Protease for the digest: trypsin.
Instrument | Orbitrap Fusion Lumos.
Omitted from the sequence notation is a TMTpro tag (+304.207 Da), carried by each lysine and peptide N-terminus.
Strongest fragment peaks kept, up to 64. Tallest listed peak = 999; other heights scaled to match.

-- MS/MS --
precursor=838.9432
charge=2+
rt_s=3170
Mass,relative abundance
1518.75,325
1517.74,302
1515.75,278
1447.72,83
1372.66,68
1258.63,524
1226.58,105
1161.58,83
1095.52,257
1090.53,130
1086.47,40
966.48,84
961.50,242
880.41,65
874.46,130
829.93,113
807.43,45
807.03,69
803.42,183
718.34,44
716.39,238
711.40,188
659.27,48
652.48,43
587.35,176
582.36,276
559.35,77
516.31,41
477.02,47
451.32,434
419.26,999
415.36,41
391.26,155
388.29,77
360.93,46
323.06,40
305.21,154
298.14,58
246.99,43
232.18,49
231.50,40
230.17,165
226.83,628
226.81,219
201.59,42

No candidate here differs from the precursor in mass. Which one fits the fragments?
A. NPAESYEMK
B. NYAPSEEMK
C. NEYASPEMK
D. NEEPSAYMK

Best fit: A
b and y ions that find a matching peak: 16 for A, 8 for B, 8 for C and 6 for D.

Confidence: high, 99%
Annotation:
298.14  PAE internal
305.21  cleaved tag
391.26  a1
419.26  b1
451.32  y1
516.31  b2
559.35  a3
582.36  y2
587.35  b3
711.40  y3
716.39  b4
803.42  b5
829.93  precursor-H2O++
874.46  y4
961.50  y5
966.48  b6
1090.53  y6
1095.52  b7
1161.58  y7
1226.58  b8
1258.63  y8